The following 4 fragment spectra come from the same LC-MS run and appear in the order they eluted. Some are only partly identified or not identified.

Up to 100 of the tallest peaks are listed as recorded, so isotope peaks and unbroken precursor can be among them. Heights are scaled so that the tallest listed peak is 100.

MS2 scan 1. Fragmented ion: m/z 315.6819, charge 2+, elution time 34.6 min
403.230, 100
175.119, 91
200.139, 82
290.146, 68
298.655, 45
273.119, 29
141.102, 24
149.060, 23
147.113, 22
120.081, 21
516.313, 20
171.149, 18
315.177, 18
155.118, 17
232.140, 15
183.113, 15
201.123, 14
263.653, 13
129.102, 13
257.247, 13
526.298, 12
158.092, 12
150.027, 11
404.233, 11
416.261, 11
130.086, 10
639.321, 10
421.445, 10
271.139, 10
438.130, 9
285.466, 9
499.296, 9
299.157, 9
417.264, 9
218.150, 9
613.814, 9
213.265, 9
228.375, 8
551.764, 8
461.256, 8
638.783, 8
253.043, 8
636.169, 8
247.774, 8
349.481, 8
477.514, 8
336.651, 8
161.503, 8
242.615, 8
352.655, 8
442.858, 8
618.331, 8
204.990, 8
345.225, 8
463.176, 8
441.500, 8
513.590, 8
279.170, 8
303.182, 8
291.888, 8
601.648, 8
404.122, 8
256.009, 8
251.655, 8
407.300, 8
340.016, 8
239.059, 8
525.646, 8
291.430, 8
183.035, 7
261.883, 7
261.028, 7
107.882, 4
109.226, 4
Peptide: not identified

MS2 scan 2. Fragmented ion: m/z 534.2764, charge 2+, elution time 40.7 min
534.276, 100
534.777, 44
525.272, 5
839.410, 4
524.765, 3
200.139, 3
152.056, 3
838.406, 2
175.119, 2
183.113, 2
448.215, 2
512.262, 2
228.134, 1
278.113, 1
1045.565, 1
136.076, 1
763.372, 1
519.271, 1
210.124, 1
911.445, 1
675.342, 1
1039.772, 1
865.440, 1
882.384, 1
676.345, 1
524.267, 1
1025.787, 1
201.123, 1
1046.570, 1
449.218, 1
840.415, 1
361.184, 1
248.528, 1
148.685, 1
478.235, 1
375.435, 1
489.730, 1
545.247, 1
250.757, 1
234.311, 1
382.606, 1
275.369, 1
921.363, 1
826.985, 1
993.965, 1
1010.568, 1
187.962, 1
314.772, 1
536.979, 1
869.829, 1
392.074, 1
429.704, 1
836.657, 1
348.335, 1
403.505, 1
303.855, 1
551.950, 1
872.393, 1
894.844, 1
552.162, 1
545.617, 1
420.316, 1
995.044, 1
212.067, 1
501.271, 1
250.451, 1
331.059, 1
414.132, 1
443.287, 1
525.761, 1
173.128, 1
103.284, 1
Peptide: unknown

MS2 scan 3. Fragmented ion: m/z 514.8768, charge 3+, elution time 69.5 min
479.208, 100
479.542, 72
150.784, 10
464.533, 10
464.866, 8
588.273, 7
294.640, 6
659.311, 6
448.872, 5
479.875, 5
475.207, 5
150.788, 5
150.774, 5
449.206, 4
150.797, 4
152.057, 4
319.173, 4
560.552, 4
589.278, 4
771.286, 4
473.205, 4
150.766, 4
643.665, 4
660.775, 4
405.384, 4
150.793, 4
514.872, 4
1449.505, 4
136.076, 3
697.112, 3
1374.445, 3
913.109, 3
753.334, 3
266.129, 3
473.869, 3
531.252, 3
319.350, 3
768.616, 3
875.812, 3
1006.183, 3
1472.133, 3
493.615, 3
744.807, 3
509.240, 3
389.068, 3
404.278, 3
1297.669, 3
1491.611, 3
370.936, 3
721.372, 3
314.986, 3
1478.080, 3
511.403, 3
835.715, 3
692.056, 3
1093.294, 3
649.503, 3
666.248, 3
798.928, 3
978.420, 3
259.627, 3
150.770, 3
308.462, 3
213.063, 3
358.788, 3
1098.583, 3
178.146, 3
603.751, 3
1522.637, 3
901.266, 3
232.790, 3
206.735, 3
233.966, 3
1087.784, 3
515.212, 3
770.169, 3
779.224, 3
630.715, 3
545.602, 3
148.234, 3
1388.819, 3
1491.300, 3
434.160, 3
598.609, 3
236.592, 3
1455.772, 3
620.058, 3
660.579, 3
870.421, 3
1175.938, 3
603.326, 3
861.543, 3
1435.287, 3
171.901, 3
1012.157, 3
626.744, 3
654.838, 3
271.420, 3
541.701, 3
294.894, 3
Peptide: unidentified

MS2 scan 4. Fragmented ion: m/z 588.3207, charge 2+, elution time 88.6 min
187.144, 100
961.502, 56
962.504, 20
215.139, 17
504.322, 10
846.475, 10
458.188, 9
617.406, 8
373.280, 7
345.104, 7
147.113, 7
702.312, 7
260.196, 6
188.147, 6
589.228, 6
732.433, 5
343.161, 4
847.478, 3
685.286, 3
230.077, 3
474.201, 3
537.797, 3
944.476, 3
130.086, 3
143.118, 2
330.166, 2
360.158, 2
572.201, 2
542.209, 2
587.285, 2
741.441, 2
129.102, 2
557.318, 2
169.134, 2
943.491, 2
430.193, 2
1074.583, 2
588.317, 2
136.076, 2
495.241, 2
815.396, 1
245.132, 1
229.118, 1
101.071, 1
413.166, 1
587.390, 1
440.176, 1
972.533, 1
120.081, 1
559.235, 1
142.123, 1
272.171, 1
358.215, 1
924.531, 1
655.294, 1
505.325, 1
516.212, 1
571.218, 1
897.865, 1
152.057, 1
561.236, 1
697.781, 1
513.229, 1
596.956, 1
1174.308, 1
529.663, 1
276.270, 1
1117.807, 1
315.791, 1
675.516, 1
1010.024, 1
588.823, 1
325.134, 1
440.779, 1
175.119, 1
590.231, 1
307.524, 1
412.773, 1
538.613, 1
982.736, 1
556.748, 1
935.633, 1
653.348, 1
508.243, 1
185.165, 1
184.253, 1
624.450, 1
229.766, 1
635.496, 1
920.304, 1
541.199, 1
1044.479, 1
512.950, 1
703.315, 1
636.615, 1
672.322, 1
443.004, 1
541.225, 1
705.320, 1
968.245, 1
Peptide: no confident match

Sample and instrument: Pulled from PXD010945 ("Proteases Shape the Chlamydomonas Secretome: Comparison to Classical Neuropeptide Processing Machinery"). Species: Chlamydomonas reinhardtii. Soluble secretome of mating Chlamydomonas reinhardtii gametes (plus and minus mixed) was analysed to find proteases and cleaved extracellular matrix proteins such as pherophorins. Proteins were fractionated by SDS-PAGE gel slices and identified by LC-MS/MS. Runs are replicate secretome preparations without a comparison between conditions. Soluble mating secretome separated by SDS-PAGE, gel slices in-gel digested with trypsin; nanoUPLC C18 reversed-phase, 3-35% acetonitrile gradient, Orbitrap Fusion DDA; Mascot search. Sample details: material: soluble secretome of mating gametes; extract: SDS-PAGE gel slice, tryptic digest. The digest was prepared with trypsin. For these measurements the instrument was Orbitrap Fusion.